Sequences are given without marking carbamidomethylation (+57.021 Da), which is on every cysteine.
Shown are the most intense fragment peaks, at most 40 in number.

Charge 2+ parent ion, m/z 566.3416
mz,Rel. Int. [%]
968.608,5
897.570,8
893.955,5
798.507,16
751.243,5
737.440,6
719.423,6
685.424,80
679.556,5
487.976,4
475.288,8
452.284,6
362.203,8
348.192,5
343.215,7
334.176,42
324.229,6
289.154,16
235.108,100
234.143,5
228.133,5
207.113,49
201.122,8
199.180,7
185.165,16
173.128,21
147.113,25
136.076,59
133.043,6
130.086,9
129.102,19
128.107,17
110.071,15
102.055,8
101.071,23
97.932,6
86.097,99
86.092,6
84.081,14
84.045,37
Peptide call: YAVLPLLQSK
Posterior probability: 0.99
Other possibilities: none
Modified residues: none
Protein match: Aspartate--tRNA ligase, cytoplasmic (NEMVEDRAFT_v1g205625, A7S265)
Protein positions: 38-47
Species: Nematostella vectensis
Matched peaks: 84.045 [immonium Q-NH3] | 84.081 [immonium K-NH3] | 86.097 [immonium L/I] | 101.071 [immonium Q] | 129.102 [y1-H2O] | 130.086 [y1-NH3] | 136.076 [immonium Y] | 147.113 [y1] | 207.113 [a2] | 234.143 [y2] | 235.108 [b2] | 324.229 [internal LPL] | 334.176 [b3] | 343.215 [y6 2+] | 362.203 [y3] | 452.284 [internal PLLQ] | 475.288 [y4] | 685.424 [y6] | 798.507 [y7] | 897.570 [y8] | 968.608 [y9]

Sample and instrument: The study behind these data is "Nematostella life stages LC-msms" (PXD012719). Origin (species): Nematostella vectensis. The proteins had been digested by trypsin. The spectra come from Q Exactive, and fragmentation was by HCD.